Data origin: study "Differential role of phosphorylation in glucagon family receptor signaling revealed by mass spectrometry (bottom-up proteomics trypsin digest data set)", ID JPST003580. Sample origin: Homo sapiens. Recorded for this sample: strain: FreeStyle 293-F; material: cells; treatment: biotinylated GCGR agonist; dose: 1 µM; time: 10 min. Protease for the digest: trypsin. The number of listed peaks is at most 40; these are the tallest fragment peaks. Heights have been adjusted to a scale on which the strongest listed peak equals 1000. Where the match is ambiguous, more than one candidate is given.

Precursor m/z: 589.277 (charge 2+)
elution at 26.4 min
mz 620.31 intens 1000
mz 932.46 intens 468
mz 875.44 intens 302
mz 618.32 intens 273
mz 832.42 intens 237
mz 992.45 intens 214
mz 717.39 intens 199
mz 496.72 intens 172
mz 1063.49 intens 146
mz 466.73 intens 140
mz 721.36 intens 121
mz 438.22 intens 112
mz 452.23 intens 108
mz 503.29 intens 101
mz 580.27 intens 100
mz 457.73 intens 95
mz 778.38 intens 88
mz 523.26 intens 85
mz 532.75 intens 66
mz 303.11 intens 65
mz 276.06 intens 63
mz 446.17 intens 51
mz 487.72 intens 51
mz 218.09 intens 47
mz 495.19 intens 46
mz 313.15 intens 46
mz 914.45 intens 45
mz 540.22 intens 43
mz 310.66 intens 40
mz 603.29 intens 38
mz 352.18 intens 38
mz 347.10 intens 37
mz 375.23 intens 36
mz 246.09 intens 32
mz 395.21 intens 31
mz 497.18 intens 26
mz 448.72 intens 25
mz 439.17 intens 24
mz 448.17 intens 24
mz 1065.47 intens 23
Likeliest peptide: (cam)-GMGPGTPAGYGR
Estimated confidence: 0.75
Not ruled out: GM(cam)GPGTPAGYGR, 0.10
The doubt is over which residue is modified.
Organism: Homo sapiens
Marked peaks (best match): 620.31 y6; 932.46 y10; 875.44 y9; 1063.49 y11; 466.73 y10++; 721.36 y7; 438.22 y9++; 452.23 y4; 580.27 precursor-H2O++; 457.73 y10-H2O++; 778.38 y8; 523.26 y5; 303.11 b3; 218.09 a2; 313.15 internal-GPGT; 914.45 y10-H2O; 540.22 b6-H2O; 310.66 y6++; 603.29 y6-NH3; 352.18 y7-H2O++; 246.09 b2; 395.21 y3; 439.17 b5-H2O